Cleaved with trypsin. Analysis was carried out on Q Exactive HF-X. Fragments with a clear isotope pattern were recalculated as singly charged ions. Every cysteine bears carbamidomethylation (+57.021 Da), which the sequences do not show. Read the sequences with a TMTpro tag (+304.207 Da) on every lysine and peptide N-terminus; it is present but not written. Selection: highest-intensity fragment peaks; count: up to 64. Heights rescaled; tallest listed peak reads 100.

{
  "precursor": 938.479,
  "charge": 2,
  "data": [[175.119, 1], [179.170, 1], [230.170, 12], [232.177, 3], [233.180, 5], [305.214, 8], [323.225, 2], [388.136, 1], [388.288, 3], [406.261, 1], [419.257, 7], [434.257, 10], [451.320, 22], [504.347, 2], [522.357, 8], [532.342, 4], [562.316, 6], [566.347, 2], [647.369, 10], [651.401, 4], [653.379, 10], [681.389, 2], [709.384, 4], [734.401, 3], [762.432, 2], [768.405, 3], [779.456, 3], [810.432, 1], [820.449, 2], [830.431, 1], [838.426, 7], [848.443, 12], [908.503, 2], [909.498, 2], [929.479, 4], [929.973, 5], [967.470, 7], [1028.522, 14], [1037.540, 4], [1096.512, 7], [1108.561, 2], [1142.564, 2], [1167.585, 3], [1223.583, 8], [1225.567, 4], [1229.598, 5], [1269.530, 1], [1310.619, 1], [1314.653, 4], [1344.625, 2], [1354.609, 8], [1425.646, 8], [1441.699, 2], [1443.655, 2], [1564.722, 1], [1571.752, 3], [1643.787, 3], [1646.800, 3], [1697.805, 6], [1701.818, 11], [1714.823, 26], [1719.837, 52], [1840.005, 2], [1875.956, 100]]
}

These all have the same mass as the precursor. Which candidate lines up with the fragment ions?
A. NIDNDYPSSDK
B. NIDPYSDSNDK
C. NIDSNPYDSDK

C
Matches (b and y ions) = 11 for A, 9 for B and 17 for C.

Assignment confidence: 0.99
Explained peaks:
  305.214 whole tag
  419.257 b1
  451.320 y1
  504.347 a2
  532.342 b2
  566.347 y2
  647.369 b3
  653.379 y3
  734.401 b4
  768.405 y4
  820.449 a5
  830.431 b5-18
  848.443 b5
  929.479 precursor-18^2
  929.973 precursor-17^2
  1028.522 y6
  1108.561 b7
  1142.564 y7
  1223.583 b8
  1229.598 y8
  1310.619 b9
  1344.625 y9
  1425.646 b10
  1875.956 precursor